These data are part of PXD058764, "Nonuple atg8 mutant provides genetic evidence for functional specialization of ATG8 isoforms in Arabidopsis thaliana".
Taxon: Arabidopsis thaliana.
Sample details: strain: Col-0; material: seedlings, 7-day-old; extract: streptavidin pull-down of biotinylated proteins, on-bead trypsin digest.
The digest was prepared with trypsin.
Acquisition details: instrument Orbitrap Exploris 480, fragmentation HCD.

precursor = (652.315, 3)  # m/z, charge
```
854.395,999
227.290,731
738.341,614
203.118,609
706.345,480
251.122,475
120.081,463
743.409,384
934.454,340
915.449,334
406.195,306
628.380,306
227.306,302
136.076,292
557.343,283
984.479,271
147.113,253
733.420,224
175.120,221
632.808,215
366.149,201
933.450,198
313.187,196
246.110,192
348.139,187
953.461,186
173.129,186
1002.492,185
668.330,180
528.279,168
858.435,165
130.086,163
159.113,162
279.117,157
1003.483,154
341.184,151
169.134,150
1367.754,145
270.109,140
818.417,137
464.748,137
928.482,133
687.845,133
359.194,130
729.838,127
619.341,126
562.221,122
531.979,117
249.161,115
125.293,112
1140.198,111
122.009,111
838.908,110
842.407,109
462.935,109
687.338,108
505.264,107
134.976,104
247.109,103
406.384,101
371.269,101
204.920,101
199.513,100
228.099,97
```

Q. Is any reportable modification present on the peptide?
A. Reportable modification: yes; deamidation on N8.

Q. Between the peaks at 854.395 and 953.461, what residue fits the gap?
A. Observed 99.066, residue mass 99.068, matched to valine (V).

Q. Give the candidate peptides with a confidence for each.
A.
1) RLSSLADN(deam)GSVGEYVGSDK (confidence 0.99)

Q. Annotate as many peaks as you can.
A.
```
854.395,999 y(8)
227.290,731 n/a
738.341,614 n/a
203.118,609 n/a
706.345,480 n/a
251.122,475 n/a
120.081,463 n/a
743.409,384 b(7)
934.454,340 n/a
915.449,334 b(9)
406.195,306 y(4)
628.380,306 b(6)
227.306,302 n/a
136.076,292 immonium Y
557.343,283 b(5)
984.479,271 b(10)-H2O
147.113,253 y(1)
733.420,224 n/a
175.120,221 n/a
632.808,215 n/a
366.149,201 n/a
933.450,198 n/a
313.187,196 n/a
246.110,192 n/a
348.139,187 n/a
953.461,186 y(9)
173.129,186 n/a
1002.492,185 b(10)
668.330,180 y(6)
528.279,168 n/a
858.435,165 b(8)
130.086,163 y(1)-NH3
159.113,162 n/a
279.117,157 n/a
1003.483,154 n/a
341.184,151 n/a
169.134,150 n/a
1367.754,145 n/a
270.109,140 n/a
818.417,137 n/a
464.748,137 n/a
928.482,133 n/a
687.845,133 n/a
359.194,130 int(SSLA)
729.838,127 n/a
619.341,126 n/a
562.221,122 n/a
531.979,117 n/a
249.161,115 n/a
125.293,112 n/a
1140.198,111 n/a
122.009,111 n/a
838.908,110 n/a
842.407,109 n/a
462.935,109 n/a
687.338,108 n/a
505.264,107 y(5)
134.976,104 n/a
247.109,103 n/a
406.384,101 n/a
371.269,101 n/a
204.920,101 n/a
199.513,100 n/a
228.099,97 n/a
```